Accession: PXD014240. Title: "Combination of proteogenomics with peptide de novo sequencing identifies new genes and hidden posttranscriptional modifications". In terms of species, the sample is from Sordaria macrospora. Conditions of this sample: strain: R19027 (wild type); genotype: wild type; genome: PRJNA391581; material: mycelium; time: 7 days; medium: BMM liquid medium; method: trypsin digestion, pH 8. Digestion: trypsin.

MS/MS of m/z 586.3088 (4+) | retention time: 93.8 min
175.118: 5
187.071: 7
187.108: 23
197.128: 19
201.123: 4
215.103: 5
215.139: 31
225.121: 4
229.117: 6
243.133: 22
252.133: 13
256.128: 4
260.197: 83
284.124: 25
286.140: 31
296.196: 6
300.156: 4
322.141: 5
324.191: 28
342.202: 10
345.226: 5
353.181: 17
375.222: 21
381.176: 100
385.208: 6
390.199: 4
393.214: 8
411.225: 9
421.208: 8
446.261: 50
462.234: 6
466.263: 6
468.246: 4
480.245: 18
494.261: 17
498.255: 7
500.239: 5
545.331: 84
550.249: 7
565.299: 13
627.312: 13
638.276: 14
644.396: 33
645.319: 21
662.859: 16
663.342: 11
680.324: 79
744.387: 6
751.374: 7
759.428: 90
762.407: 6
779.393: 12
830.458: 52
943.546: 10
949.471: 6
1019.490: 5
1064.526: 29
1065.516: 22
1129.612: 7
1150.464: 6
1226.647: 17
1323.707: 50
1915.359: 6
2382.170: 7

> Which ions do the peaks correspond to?
- int. EG, 187.071
- int. VS, 187.108
- int. VE-CO, 201.123
- int. DV, 215.103
- a2+, 215.139
- b2-H2O+, 225.121
- int. VE, 229.117
- b2+, 243.133
- int. PPG, 252.133
- y2+, 260.197
- int. PGE, 284.124
- int. VEG, 286.140
- int. GEL, 300.156
- int. SSF, 322.141
- b3-H2O+, 324.191
- b3+, 342.202
- y3+, 375.222
- int. PPGE, 381.176
- int. ADVV, 385.208
- b4-H2O+, 411.225
- int. VSSF, 421.208
- y4+, 446.261
- int. PGELA, 468.246
- int. PPGEL, 494.261
- b5-H2O+, 498.255
- y5+, 545.331
- y11++, 565.299
- y6+, 644.396
- b6-H2O+, 645.319
- b6+, 663.342
- b7-H2O+, 744.387
- y7+, 759.428
- b7+, 762.407
- y8+, 830.458
- y9+, 943.546
- b10+, 1019.490
- y11+, 1129.612
- y12+, 1226.647
- y13+, 1323.707

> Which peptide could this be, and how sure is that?
EIVSSFVEGAPPGELADVVADIK, probability 0.99

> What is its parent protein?
F-actin-capping protein subunit alpha (SMACR_06334, A0A8S8ZZZ7), residues 6 to 28.

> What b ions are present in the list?
b2, b3, b6, b7 and b10.